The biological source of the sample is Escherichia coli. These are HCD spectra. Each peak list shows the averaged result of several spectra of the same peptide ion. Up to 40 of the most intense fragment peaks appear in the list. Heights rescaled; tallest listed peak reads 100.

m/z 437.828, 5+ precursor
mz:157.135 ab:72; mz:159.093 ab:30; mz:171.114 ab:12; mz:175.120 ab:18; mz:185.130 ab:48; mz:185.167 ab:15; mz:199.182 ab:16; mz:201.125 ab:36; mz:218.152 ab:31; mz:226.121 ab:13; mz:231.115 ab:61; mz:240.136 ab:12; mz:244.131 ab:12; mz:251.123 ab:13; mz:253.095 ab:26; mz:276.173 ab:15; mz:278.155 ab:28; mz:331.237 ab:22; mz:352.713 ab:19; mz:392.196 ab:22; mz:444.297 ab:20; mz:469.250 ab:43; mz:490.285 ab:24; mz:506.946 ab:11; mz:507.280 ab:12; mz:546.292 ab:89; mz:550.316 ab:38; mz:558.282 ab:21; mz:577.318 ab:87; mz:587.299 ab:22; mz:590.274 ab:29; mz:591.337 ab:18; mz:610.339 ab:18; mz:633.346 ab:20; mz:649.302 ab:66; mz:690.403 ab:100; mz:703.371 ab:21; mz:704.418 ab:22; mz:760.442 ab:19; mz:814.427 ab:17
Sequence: EFFKDLGEKPFRADQVMK 90%
PTMs: none
Calculated mass: 2184.1038 Da
Cleavages seen: 5 of 17
Order taken from the database: E1-D5, G7-E8, P10-V16, M17-K18
Assignments: [(278.155, "y2"), (469.250, "y12^3"), (506.946, "y13^3"), (507.280, "y13^3 iso1"), (546.292, "y9^2"), (587.299, "b10-H2O^2"), (610.339, "y10^2"), (649.302, "b5-H2O"), (703.371, "y12^2")]